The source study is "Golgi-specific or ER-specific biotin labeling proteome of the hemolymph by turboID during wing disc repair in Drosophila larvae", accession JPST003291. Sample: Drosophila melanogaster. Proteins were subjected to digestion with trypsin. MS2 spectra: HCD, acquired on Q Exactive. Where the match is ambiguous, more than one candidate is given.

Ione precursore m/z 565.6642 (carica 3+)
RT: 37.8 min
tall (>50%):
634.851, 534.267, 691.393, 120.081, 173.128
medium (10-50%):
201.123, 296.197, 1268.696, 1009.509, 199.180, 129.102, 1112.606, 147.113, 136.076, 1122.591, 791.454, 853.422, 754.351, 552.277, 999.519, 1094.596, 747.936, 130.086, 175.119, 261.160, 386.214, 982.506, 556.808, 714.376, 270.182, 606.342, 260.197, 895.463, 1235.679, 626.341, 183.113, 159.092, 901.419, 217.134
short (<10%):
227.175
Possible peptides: {"LSLIGVIERPENNLK": 0.99}
Mods: none | Formula: C75H131N21O23 | Theoretical neutral mass: 1693.9727 Da | Intensity explained: 63% | Backbone bonds with an ion: 10 of 14 | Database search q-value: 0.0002 | Protein match: Tiggrin (Tig, Q9VMD9) | Protein's organism: Drosophila melanogaster | Precursor neutral mass: 1693.971 Da | Order taken from the database: E8-R9, P10-N13
Interpreted peaks: 147.11 = y1; 260.20 = y2; 714.38 = y6; 999.52 = y8; 1112.61 = y9; 556.81 = y9²⁺; 606.34 = y10²⁺; 1268.70 = y11; 634.85 = y11²⁺; 691.39 = y12²⁺; 747.94 = y13²⁺; 791.45 = y14²⁺; 201.12 = b2; 129.10 = y1-H2O; 130.09 = y1-NH3; 1094.60 = y9-H2O; 626.34 = y11-NH3²⁺; 183.11 = b2-H2O; 296.20 = b3-H2O; 173.13 = a2; 199.18 = internal-LI-CO; 227.18 = internal-LI; 270.18 = internal-IGV